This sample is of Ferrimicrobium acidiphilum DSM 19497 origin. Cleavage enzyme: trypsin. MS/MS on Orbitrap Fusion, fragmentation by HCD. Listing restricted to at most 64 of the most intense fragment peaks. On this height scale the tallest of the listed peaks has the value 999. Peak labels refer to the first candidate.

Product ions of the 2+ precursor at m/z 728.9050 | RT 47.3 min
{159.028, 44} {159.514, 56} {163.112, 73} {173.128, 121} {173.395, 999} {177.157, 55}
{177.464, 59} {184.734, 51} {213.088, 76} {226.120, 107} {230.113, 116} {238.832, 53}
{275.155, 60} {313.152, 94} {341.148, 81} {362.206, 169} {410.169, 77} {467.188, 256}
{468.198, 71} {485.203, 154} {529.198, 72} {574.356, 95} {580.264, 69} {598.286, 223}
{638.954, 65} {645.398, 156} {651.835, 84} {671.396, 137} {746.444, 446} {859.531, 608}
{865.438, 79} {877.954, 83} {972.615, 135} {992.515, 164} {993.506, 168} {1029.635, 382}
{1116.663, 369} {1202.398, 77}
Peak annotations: {"y4": 362.206, "y6 +LV": 574.356, "y7 +A": 645.398, "y8 +T": 746.444, "y9 +L": 859.531, "y10 +L": 972.615, "y11 +G": 1029.635, "y12 +S": 1116.663, "y14²⁺ +PQ": 671.396, "b2 +(+27.99)-SP": 213.088, "b3 +Q": 341.148, "b5 +SG": 485.203, "b6 +L": 598.286, "b4-H2O": 410.169, "b5-H2O": 467.188, "b9-H2O": 865.438, "a3": 313.152, "int PQ": 226.120}
Candidates, best first:
* (+27.99)-SPQSGLLTALVGSAK	90%
Modifications: formylation on the N-terminus | Bond coverage: 10 of 14